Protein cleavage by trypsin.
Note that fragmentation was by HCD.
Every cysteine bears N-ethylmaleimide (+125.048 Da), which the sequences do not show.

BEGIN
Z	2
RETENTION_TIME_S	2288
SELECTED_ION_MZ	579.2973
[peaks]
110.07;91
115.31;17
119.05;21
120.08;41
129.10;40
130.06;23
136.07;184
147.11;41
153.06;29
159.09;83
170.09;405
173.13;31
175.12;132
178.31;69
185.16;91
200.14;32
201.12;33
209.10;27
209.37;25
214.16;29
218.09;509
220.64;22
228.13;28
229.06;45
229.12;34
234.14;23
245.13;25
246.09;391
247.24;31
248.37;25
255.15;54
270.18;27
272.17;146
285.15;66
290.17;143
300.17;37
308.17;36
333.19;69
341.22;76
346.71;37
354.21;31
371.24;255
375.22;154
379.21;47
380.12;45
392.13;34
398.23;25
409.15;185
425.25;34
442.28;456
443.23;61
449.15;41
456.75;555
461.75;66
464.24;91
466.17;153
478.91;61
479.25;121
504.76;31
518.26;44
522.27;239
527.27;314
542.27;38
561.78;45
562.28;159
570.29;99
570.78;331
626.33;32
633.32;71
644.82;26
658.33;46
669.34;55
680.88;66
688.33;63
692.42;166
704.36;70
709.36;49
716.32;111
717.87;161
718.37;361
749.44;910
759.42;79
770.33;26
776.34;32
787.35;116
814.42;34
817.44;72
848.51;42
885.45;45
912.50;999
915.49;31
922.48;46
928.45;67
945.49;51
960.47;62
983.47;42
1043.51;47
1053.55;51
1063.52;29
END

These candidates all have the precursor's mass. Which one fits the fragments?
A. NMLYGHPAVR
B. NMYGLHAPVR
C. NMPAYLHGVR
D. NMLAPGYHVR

Answer B: NMYGLHAPVR.

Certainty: 0.99
Assigned peaks: 110.07 (imm H), 136.07 (imm Y), 175.12 (y1), 209.10 (HA internal), 218.09 (a2), 229.06 (b2-NH3), 246.09 (b2), 290.17 (y5++), 308.17 (GLH internal), 346.71 (y6++), 354.21 (y3-NH3), 371.24 (y3), 375.22 (y7++), 379.21 (GLHA internal), 392.13 (b3-NH3), 409.15 (b3), 425.25 (y4-NH3), 442.28 (y4), 449.15 (b4-NH3), 456.75 (y8++), 466.17 (b4), 522.27 (y9++), 570.29 (prec-H2O++), 570.78 (prec-NH3++), 688.33 (a6), 692.42 (y6), 716.32 (b6), 749.44 (y7), 770.33 (b7-NH3), 787.35 (b7), 912.50 (y8), 983.47 (b9)